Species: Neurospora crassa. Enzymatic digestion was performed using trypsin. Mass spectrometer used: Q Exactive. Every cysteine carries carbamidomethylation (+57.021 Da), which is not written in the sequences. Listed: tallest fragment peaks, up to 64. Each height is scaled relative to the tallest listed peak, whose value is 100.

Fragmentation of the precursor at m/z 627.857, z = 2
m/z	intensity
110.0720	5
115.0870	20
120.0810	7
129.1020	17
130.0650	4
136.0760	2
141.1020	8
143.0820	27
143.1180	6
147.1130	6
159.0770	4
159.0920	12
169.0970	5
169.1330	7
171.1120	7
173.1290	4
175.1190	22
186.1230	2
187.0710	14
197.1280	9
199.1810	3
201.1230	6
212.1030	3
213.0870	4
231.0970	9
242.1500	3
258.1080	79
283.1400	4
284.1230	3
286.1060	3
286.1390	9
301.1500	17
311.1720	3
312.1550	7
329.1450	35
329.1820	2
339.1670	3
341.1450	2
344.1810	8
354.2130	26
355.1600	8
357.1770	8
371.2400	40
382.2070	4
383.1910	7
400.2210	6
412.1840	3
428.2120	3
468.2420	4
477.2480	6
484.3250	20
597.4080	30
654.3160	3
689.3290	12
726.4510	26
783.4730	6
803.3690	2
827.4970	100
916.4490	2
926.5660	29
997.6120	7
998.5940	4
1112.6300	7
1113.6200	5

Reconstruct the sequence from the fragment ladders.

In neutral form, the 2+ precursor at m/z 627.857 has a mass of 1253.699 Da.

y series | from C-terminus | start H2O + H+ (19.018):
y1 175.1190: +156.1012 = R
y3 371.2400: +196.1210 = a gap (could be P + V, in either order)
y4 484.3250: +113.0850 = L/I
y5 597.4080: +113.0830 = L/I
y6 726.4510: +129.0430 = E
y7 827.4970: +101.0460 = T
y8 926.5660: +99.0690 = V
y9 997.6120: +71.0460 = A
y10 1112.6300: +115.0180 = D
Interval from the last y ion to the full peptide (MH+): 142.08 = a gap consistent with A + A

Reading the b ions from the N-terminus, with a proton (1.007) as the start:
b2 143.0820: +142.0747 = a gap consistent with A + A
b3 258.1080: +115.0260 = D
b4 329.1450: +71.0370 = A
b5 428.2120: +99.0670 = V

These steps get as far as (142.0747 Da)DAVTELL(196.1210 Da)R, leaving the gaps open. I and L are not distinguished.

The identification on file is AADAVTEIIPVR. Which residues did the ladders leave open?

AA weighs 142.074, for the gap of 142.0747.
PV weighs 196.121, for the gap of 196.1210.
The peptide's calculated mass is 1253.698 Da.

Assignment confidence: 0.99
What each peak is: 115.0870 -> a2 | 143.0820 -> b2 | 143.1180 -> int. AV-CO | 159.0770 -> int. AD-CO | 169.1330 -> int. PV-CO | 171.1120 -> int. AV | 173.1290 -> int. VT-CO | 175.1190 -> y1 | 187.0710 -> int. AD | 197.1280 -> int. PV | 201.1230 -> int. VT | 213.0870 -> int. TE-H2O | 231.0970 -> int. TE | 258.1080 -> b3 | 286.1390 -> int. DAV | 301.1500 -> a4 | 329.1450 -> b4 | 344.1810 -> int. TEI | 354.2130 -> y3-NH3 | 357.1770 -> int. ADAV | 371.2400 -> y3 | 400.2210 -> a5 | 428.2120 -> b5 | 484.3250 -> y4 | 597.4080 -> y5 | 726.4510 -> y6 | 827.4970 -> y7 | 926.5660 -> y8 | 997.6120 -> y9 | 1112.6300 -> y10